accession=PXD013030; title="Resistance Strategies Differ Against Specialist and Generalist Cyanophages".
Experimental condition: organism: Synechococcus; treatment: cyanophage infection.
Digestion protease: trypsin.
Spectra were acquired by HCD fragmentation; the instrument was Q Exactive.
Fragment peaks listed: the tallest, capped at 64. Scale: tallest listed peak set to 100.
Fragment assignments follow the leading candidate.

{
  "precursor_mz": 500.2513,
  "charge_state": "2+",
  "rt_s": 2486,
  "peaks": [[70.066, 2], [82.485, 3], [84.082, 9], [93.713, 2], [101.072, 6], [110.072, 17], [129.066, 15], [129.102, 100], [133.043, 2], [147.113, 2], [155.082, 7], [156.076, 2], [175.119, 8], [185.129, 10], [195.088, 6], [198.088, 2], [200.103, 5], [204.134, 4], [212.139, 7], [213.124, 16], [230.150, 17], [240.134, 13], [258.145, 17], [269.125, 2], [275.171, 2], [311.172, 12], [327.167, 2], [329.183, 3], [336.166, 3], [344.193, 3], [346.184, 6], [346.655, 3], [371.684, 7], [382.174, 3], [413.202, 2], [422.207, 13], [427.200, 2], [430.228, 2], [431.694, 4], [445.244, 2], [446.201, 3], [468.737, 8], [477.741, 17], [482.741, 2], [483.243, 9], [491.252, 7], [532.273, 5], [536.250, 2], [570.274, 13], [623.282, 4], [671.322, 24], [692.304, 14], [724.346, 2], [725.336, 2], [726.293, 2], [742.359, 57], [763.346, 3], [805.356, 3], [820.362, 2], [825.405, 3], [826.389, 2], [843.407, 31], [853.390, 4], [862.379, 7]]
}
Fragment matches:
129.102  a1
742.359  y7
843.407  y8
671.322  y6
258.145  b2
230.150  a2
110.072  imm. H
240.134  b2-H2O
570.274  y5
422.207  y8²⁺
311.172  b3-H2O
483.243  y4
175.119  y1
371.684  y7²⁺
491.252  prec-H2O²⁺
346.184  y3
195.088  HG internal
329.183  b3
336.166  y6²⁺
724.346  y7-H2O
826.389  y8-NH3
725.336  y7-NH3
430.228  b4
Best candidate: [Carbamidomethyl]-VTATSHGNR [65%]
Precursor neutral mass: 998.488 Da